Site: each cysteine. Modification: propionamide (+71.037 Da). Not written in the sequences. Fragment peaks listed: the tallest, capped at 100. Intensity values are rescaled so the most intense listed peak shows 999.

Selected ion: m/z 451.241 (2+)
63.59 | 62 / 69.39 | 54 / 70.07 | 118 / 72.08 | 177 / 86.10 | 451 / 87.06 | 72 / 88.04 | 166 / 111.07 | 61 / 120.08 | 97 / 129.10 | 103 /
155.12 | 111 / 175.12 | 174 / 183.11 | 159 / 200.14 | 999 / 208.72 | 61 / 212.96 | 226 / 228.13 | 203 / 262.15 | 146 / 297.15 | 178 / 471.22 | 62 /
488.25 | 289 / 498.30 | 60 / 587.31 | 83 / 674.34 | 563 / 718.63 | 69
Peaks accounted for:
175.12 → y1+
262.15 → y2+
488.25 → y4+
587.31 → y5+
674.34 → y6+
228.13 → b2+
471.22 → y4-NH3+
297.15 → b3-H2O+
87.06 → a1+
200.14 → a2+
70.07 → immonium P
72.08 → immonium V
86.10 → immonium L/I
Ranking:
* NISVPESR	high
Modifications: none; Intensity explained: 74%; Bonds covered: 5 of 7; Taxon: Bos taurus; Measured neutral mass: 900.467 Da; Order not fixed by the main ion series: N1-I2, P5-E6

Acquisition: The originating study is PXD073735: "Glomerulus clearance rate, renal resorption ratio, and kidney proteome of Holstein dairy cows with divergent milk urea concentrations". The biological material was derived from Bos taurus. Sample details: strain: German Holstein; material: kidney cortex and medulla; medium: total mixed ration, 15% crude protein. Proteins were cut into peptides with trypsin. MS used: Q Exactive HF.